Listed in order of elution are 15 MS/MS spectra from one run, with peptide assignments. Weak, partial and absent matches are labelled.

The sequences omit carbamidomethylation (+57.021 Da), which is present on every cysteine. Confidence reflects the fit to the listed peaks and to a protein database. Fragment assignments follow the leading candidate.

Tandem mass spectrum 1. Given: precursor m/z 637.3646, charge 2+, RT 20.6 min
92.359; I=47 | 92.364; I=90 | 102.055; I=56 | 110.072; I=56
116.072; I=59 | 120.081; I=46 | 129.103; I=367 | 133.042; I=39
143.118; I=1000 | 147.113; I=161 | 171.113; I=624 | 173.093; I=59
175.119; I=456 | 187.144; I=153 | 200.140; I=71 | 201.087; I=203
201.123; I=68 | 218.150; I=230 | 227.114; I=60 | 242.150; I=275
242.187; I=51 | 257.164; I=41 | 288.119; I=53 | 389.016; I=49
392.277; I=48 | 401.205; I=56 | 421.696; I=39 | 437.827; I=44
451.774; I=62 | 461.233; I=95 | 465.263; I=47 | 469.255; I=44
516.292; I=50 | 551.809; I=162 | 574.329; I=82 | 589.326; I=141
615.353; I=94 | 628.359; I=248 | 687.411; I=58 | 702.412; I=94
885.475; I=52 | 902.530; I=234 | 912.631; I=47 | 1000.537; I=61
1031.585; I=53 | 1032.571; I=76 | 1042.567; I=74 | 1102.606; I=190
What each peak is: 147.113 y1, 218.150 y2, 461.233 y4, 589.326 y5, 702.412 y6, 902.530 y8, 451.774 y8++, 1031.585 y9, 516.292 y9++, 1102.606 y10, 551.809 y10++, 171.113 b2, 242.150 b3, 129.103 y1-H2O, 200.140 y2-H2O, 201.123 y2-NH3, 143.118 a2, 628.359 precursor-NH3++, 173.093 internal AE-CO, 201.087 internal AE, 242.187 internal LK, 288.119 internal AES, 401.205 internal AESL, 102.055 immonium E
Shortlist:
#1 AVAESLLKNEAK selected as M+1	very strong
Modified residues: none; Molecular formula: C55H97N15O19; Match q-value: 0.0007; Protein's organism: Salmo salar; Stretches of unproven order: A1-V2, S5-L6, N9-E10

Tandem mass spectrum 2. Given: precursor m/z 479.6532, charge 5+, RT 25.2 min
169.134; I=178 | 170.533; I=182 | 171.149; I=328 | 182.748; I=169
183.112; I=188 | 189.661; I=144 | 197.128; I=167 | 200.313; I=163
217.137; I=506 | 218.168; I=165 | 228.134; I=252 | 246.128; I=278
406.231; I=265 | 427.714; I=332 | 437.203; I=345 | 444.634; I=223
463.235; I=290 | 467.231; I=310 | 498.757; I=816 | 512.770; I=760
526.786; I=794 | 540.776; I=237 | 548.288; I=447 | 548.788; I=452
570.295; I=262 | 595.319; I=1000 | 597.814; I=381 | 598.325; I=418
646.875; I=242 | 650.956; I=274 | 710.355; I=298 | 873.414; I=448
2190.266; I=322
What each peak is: 595.319 y4, 710.355 y5, 873.414 y6, 437.203 y6++, 526.786 b9++, 597.814 b11++, 171.149 a2
Shortlist:
#1 VVSYRVPHNAAVQVYDYREK selected as M+1	strong
Modified residues: none; Molecular formula: C108H165N31O31; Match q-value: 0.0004; Stretches of unproven order: V1-N9, V12-V14, Y17-K20

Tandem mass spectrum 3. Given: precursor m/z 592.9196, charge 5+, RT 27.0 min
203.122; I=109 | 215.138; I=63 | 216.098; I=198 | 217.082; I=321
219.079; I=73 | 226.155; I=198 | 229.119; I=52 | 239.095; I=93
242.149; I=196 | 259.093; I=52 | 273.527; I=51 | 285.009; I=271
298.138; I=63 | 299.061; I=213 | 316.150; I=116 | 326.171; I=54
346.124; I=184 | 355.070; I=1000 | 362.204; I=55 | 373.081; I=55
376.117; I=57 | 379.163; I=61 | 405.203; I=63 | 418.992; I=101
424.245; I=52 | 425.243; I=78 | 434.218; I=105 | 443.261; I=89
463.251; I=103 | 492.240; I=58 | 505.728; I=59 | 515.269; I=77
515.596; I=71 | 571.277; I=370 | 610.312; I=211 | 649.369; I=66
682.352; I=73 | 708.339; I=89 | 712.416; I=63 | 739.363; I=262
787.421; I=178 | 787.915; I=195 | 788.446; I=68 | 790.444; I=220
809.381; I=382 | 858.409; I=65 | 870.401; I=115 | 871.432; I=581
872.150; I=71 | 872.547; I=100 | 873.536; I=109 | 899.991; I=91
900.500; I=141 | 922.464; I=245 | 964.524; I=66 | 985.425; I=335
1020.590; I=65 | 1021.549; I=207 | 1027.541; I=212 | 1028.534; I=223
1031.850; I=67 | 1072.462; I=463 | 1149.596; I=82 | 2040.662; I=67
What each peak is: 434.218 y3, 571.277 y4, 708.339 y5, 809.381 y6, 405.203 y6++, 922.464 y7, 1021.549 y8, 1149.596 y9, 682.352 y11++, 787.421 y13++, 899.991 y15++, 1020.590 y17++, 790.444 y21+++, 219.079 b2, 326.171 internal PID, 346.124 internal SEE, 425.243 internal PIDV, 900.500 y15++ isotope
Shortlist:
#1 MSEELSGGKLKPKPIDVQVITHHMQR selected as M+2	very strong
Modified residues: none; Molecular formula: C128H216N38O38S2; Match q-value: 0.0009; Stretches of unproven order: M1-S2, E3-L5, S6-K9, L10-K11, P12-K13, P14-I15, D16-V17, M24-R26

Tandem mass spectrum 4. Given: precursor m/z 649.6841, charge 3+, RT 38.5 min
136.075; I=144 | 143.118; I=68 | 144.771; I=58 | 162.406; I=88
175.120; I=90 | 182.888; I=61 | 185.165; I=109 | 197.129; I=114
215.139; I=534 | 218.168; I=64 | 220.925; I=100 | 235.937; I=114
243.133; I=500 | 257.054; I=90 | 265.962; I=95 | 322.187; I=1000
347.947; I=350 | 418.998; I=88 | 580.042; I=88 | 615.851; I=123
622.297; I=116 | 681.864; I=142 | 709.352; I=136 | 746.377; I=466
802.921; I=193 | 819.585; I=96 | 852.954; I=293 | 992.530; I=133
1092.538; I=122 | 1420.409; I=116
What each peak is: 175.120 y1, 322.187 y2, 622.297 y5, 681.864 y11++, 746.377 y12++, 802.921 y13++, 243.133 b2, 215.139 a2
Shortlist:
#1 ELVIEIIRDKDQGDFR selected as M+1	strong
Modified residues: none; Molecular formula: C85H140N24O28; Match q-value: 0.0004; Stretches of unproven order: E1-L2, I6-D11, Q12-D14

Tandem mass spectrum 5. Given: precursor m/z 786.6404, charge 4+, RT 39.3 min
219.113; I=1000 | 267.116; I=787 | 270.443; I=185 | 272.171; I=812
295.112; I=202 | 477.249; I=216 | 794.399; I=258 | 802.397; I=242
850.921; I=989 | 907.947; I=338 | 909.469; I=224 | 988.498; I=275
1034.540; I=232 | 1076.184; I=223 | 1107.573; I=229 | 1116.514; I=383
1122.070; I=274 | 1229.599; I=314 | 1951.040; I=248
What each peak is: 477.249 y5, 802.397 y15++, 850.921 y16++, 907.947 y17++, 295.112 b2, 1116.514 b10, 1229.599 b11, 267.116 a2
Shortlist:
#1 YMEVQHLTGGLVNPNNTDRVGIQEAMGAK selected as M+1	strong
Modified residues: none; Molecular formula: C133H216N40O44S2; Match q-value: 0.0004; Protein's organism: Salmo salar; Stretches of unproven order: Y1-M2, E3-G10, N15-E24, A25-K29

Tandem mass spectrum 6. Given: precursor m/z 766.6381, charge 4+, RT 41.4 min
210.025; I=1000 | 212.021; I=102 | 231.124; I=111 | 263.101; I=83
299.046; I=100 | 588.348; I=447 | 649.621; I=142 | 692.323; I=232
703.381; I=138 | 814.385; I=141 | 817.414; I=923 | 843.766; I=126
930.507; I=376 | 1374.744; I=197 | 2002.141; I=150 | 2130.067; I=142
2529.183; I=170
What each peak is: 588.348 y5, 703.381 y6, 817.414 y7, 930.507 y8, 1374.744 y12, 692.323 b6
Shortlist:
#1 KFDDSVVQADMKHWPFTVINDSTRPK selected as M+2	weak

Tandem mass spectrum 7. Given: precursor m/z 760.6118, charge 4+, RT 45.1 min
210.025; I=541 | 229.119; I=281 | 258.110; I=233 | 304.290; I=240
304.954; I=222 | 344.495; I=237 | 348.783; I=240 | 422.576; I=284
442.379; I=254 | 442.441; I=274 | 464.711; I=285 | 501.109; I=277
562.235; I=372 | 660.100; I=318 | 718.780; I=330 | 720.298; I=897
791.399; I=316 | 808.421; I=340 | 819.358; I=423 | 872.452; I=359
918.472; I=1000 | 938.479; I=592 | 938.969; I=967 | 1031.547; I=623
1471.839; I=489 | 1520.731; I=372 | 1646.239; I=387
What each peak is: 918.472 y7, 1031.547 y8, 808.421 y13++, 872.452 y14++, 562.235 b5, 720.298 b7, 819.358 b8
Shortlist:
#1 ASKDCSAVESQMQDVQELLQEETRQK selected as M+2	strong
Modified residues: only the fixed ones; Molecular formula: C122H205N37O49S2; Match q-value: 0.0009; Protein's organism: Salmo salar; Stretches of unproven order: A1-C5, S6-A7, E9-M12, D14-L18, Q20-K26

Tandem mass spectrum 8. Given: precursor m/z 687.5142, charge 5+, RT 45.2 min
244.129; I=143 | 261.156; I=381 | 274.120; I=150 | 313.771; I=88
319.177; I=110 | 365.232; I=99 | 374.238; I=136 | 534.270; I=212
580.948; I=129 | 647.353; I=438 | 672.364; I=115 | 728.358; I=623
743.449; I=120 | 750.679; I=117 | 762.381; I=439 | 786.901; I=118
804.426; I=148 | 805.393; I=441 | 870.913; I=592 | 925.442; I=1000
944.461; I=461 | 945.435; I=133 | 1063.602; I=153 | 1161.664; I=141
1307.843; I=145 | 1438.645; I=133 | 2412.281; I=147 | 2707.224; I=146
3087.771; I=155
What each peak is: 261.156 y2, 374.238 y3, 534.270 y4, 647.353 y5, 762.381 y6, 925.442 y7, 244.129 b2, 728.358 b13++, 805.393 b15++, 870.913 b16++, 580.948 b16+++, 274.120 internal IC, 365.232 internal HKV
Shortlist:
#1 KDGPFASCHKVLDPGMFMDNCVYDICINK selected as M+2	strong
Modified residues: only the fixed ones; Molecular formula: C148H227N39O45S5; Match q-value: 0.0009; Stretches of unproven order: K1-D2, G3-D13, P14-G15, F17-V22, N28-K29

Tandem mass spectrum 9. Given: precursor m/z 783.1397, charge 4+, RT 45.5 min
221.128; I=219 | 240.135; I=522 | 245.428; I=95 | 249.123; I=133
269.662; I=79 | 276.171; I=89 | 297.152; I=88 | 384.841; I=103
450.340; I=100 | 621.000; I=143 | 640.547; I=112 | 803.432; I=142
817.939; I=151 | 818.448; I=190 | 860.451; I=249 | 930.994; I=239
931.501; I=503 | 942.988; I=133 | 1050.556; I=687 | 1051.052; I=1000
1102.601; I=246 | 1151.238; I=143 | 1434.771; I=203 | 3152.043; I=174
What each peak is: 276.171 y2, 803.432 y7, 860.451 y8, 1102.601 y10, 1434.771 y13, 817.939 y15++, 930.994 y17++, 621.000 y17+++, 1050.556 y20++, 240.135 b3-H2O, 221.128 internal FT-CO, 249.123 internal FT, 818.448 y15++ isotope, 931.501 y17++ isotope, 1051.052 y20++ isotope
Shortlist:
#1 GSIFTDCTFPAAPESLGFKELGPNTSKTR selected as M+1	strong
Modified residues: only the fixed ones; Molecular formula: C138H214N36O45S; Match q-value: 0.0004; Protein's organism: Salmo salar; Stretches of unproven order: G1-F9, P10-A12, P13-E14, S15-L16, G17-K19, E20-L21, P23-K27, T28-R29

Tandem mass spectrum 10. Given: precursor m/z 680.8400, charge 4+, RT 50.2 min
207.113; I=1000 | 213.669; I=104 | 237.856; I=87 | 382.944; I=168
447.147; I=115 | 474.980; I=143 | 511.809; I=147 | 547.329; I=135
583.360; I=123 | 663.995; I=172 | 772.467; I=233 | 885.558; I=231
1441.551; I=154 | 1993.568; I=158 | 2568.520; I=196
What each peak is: 772.467 y6, 885.558 y7, 511.809 y8++, 547.329 y9++, 207.113 a2
Shortlist:
#1 SFTERFADDAEEVEAHLLELNKR selected as M+1	weak

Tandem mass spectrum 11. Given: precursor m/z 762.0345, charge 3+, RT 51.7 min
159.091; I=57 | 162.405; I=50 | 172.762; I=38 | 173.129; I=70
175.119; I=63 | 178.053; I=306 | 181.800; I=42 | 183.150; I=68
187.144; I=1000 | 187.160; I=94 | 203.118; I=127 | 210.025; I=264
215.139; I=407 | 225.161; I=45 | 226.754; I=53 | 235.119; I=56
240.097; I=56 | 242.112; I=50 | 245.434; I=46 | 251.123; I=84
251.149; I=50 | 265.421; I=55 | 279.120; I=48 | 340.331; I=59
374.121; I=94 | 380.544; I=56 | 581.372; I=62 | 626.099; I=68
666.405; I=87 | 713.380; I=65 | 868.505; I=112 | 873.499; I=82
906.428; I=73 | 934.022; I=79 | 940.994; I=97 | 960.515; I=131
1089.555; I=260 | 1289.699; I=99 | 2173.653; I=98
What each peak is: 581.372 y5, 873.499 y7, 960.515 y8, 1089.555 y9, 1289.699 y11, 215.139 b2, 187.144 a2, 251.149 internal HL, 374.121 internal DEE
Shortlist:
#1 TLFMDEEQTVESYEHLALK selected as M+1	strong
Modified residues: none; Molecular formula: C101H155N23O35S; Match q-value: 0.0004; Protein's organism: Salmo salar; Stretches of unproven order: T1-L2, F3-Q8, T9-V10, Y13-E14, H15-K19

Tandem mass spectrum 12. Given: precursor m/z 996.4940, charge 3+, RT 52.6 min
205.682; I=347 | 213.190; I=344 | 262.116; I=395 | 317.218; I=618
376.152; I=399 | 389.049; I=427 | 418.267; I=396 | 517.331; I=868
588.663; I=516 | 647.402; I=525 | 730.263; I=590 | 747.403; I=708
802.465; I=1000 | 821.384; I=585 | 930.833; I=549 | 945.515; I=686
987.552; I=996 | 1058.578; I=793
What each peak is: 317.218 y3, 517.331 y5, 802.465 y8, 987.552 y10, 1058.578 y11, 747.403 b7, 945.515 b9, 262.116 internal FN
Shortlist:
#1 TGLKAFEPTFFNVDCAEAGQGDISIGIK selected as M+2	strong
Modified residues: only the fixed ones; Molecular formula: C133H205N33O43S; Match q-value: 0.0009; Protein's organism: Salmo salar; Stretches of unproven order: T1-E7, P8-T9, F10-E17, G19-Q20, G21-I23, S24-I25, G26-K28

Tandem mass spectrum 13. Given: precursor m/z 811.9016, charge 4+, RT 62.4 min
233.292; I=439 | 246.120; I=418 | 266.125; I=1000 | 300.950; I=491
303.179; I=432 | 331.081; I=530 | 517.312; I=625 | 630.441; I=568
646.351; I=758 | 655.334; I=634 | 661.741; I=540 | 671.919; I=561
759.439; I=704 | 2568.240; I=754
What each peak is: 303.179 y3, 517.312 y5, 646.351 y6, 759.439 y7, 266.125 b3
Shortlist:
#1 AGHLEFIDITGRSDMSSLQDYFLEITGAR selected as M+2	weak

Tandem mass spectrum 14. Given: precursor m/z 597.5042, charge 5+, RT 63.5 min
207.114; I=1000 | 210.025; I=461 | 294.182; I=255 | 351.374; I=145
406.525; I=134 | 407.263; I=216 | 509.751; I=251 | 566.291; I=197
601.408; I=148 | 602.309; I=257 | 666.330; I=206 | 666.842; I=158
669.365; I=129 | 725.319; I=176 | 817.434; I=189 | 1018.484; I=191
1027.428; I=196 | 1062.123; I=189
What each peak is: 294.182 y2, 407.263 y3, 1018.484 y9, 509.751 y9++, 566.291 y10++, 666.330 y12++, 207.114 a2
Shortlist:
#1 SFKDENEEFLKALVEAISNHSADLFK selected as M+2	weak

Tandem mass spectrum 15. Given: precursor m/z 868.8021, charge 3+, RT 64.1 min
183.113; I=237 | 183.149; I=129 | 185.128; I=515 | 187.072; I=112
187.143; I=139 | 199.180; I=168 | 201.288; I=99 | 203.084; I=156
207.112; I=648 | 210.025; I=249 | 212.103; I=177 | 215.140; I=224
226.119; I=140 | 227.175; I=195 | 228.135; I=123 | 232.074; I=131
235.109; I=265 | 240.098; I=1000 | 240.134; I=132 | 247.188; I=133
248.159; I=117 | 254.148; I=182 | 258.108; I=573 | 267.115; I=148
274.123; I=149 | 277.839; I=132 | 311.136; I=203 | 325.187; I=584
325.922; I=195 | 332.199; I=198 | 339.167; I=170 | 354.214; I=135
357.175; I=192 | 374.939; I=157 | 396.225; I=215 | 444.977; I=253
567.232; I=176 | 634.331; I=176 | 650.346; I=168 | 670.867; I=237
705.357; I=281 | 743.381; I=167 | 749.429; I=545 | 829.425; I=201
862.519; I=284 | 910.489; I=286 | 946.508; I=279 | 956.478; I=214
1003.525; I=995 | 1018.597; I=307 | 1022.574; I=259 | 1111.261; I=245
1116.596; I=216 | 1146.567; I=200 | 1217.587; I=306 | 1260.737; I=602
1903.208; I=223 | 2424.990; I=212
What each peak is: 634.331 y5, 705.357 y6, 946.508 y9, 1003.525 y10, 1116.596 y11, 185.128 b2, 332.199 b3, 743.381 b8-H2O
Shortlist:
#1 LAFVSAGDLAPINAFIGGLAAQEVMK selected as M+1	strong
Modified residues: none; Molecular formula: C119H191N29O34S; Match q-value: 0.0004; Protein's organism: Salmo salar; Stretches of unproven order: L1-A2, V4-F15, G18-A20, Q22-K26

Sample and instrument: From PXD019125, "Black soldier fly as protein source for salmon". Sample from Salmo salar. Skin mucus soluble protein (20 µg in PBS, pH 8 with ammonium bicarbonate) digested with trypsin overnight; nanoLC (Ultimate 3000) coupled to Q Exactive LC-MS/MS; MaxQuant label-free (MaxLFQ) quantification against salmon proteome. Sample conditions: material: skin mucus; time: 7 weeks of feeding. enzyme=trypsin. The fragmentation method was HCD, and the measurements were made on Q Exactive.